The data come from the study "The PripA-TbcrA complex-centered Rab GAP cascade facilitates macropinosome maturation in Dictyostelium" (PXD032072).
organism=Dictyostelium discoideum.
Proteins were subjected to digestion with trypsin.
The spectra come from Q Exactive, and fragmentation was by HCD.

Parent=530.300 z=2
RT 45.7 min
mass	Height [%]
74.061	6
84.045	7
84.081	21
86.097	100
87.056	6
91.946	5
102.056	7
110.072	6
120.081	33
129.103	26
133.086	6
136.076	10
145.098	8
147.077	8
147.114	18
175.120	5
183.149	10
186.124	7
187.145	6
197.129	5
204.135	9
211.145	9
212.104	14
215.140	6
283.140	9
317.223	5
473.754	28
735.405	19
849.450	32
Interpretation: LPNAFEALGK
Confidence: firm
Chemical formula: C49H78N12O14
Cleavages seen: 6 of 9
Protein: Very-long-chain enoyl-CoA reductase (gpsn2, Q55C17)
Location: 55-64
Neutral mass: 1058.585 Da
Residues the ladder does not order: A4-A7
Fragment matches:
mz,ion
147.114,y1
204.135,y2
317.223,y3
735.405,y7
849.450,y8
473.754,y9^2
211.145,b2
129.103,y1-H2O
186.124,y2-H2O
183.149,a2
212.104,int PN
283.140,int PNA
84.045,Imm-E-H2O
84.081,Imm-K-NH3
86.097,Imm-L/I
87.056,Imm-N
102.056,Imm-E
120.081,Imm-F